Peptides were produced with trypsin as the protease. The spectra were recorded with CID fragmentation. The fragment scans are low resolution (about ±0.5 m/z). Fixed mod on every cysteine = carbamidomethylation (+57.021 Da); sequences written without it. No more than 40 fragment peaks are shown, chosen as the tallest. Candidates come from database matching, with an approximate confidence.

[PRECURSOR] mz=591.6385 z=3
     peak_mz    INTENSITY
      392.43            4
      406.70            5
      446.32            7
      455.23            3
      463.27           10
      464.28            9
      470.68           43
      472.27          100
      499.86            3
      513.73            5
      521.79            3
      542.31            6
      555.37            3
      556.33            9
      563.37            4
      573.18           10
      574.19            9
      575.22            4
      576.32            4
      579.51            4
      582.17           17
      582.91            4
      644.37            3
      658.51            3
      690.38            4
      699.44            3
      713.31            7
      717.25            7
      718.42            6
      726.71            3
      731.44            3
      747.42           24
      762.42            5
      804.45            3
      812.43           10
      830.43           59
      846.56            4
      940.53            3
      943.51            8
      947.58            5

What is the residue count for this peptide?
17 residues in total.

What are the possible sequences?
  DTGKEISVPVGDETLGR [secure]

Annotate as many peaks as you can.
446.32 (y4), 463.27 (y9-H2O(2+)), 472.27 (y9(2+)), 521.79 (y10(2+)), 542.31 (b11(2+)), 556.33 (y11-H2O(2+)), 644.37 (b6), 690.38 (y6), 731.44 (b7), 747.42 (y7), 812.43 (b8-H2O), 830.43 (b8), 846.56 (y8), 943.51 (y9)

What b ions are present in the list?
b6, b7, b8 and b11.

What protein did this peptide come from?
ATP synthase subunit beta (atpD, A6QIU7), residues 75 to 91.

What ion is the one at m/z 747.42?
It is y7 at m/z 747.42: the last 7 residues (GDETLGR), charge 1+.

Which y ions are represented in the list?
y4, y6, y7, y8, y9 and y10.